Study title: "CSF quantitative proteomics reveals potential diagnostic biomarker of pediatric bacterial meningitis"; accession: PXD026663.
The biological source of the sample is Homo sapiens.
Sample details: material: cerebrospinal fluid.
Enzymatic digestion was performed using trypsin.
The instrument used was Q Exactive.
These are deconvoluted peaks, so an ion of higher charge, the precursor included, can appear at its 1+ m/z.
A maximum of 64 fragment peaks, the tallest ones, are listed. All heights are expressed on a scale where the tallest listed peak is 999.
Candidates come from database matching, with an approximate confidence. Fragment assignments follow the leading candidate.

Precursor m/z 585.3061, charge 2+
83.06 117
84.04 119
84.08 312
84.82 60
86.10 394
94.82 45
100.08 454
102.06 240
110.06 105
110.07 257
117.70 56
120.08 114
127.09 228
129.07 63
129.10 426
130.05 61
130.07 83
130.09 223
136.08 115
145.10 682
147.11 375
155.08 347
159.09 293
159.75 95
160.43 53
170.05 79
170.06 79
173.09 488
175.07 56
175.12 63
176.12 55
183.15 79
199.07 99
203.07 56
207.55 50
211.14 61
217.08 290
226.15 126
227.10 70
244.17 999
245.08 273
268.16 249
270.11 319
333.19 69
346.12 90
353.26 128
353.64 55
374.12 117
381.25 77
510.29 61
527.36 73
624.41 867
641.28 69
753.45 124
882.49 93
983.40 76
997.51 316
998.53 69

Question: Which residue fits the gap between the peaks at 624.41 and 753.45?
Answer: The observed gap, 129.04, agrees with the residue mass of glutamate (E), 129.04.

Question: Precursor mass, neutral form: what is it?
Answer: 1168.598 Da; that is (m/z − 1.00728) times 2.

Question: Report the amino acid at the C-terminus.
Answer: K, lysine.

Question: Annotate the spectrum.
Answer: y1 (147.11), y2 (244.17), y5 (527.36), y6 (624.41), y7 (753.45), y8 (882.49), y9 (997.51), b2 (173.09), y1-18 (129.10), y1-17 (130.09), y2-18 (226.15), b2-18 (155.08), b3-18 (270.11), a2 (145.10), int PL-28 (183.15), int TD-18 (199.07), int PL (211.14), int TD (217.08), int EP (227.10), int DE (245.08), int PLG (268.16), int TDE (346.12), int DEE (374.12), int PLGL (381.25), Imm-E-18 (84.04), Imm-K-17 (84.08), Imm-L/I (86.10), Imm-E (102.06)

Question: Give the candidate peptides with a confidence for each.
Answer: ATDEEPLGLPK - almost certain, 99%

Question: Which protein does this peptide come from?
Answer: Reticulon-4 receptor (RTN4R, Q9BZR6), residues 324 to 334.

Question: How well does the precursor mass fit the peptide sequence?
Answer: m/z (calc) = 585.3061; error = +0.1 ppm.

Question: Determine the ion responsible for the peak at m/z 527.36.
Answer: Peak at m/z 527.36, assigned y5: the last 5 residues (LGLPK), charge 1+.

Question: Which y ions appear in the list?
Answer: y1, y2, y5, y6, y7, y8 and y9.